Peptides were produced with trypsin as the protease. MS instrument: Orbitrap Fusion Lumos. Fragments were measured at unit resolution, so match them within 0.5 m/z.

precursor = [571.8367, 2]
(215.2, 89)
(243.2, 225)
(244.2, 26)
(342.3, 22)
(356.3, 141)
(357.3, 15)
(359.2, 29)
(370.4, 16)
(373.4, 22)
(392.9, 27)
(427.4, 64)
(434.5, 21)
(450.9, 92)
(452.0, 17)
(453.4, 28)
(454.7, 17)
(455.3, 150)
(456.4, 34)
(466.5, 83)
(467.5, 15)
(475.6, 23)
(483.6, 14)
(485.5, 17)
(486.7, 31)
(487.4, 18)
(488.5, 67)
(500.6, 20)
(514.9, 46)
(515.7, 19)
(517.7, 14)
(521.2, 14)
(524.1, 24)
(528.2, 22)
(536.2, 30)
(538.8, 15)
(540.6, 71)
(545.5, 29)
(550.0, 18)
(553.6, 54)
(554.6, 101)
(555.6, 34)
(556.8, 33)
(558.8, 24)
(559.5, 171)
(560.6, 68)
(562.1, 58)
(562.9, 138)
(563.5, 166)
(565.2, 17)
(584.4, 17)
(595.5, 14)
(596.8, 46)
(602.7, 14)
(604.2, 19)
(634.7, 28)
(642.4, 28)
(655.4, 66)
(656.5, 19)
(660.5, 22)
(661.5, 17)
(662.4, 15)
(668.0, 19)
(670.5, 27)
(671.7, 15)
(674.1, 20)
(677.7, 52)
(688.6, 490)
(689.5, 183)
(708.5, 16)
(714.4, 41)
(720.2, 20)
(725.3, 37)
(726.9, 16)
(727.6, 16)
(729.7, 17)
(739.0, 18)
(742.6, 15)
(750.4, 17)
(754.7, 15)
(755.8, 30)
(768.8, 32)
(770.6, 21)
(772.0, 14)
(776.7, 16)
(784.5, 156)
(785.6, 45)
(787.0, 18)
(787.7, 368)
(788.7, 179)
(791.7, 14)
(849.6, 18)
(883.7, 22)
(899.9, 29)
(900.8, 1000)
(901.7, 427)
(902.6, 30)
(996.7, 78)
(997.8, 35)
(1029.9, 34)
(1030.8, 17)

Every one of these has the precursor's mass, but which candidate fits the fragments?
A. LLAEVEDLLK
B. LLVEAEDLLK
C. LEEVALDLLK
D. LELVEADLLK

D (LELVEADLLK). The matched b and y ions number 10 for A, 10 for B, 12 for C and 17 for D.

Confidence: confident
Identified fragments: [(900.8, "y8"), (688.6, "y6"), (901.7, "y8 isotope"), (787.7, "y7"), (243.2, "b2"), (689.5, "y6 isotope"), (788.7, "y7 isotope"), (559.5, "y5"), (455.3, "b4"), (356.3, "b3"), (562.9, "prec-H2O++"), (450.9, "y8++"), (215.2, "a2"), (996.7, "b9"), (560.6, "y5 isotope"), (488.5, "y4"), (655.4, "b6"), (427.4, "a4"), (997.8, "b9 isotope"), (456.4, "b4 isotope"), (1029.9, "y9"), (670.5, "y6-H2O"), (373.4, "y3"), (656.5, "b6 isotope"), (1030.8, "y9 isotope"), (671.7, "y6-H2O isotope"), (357.3, "b3 isotope")]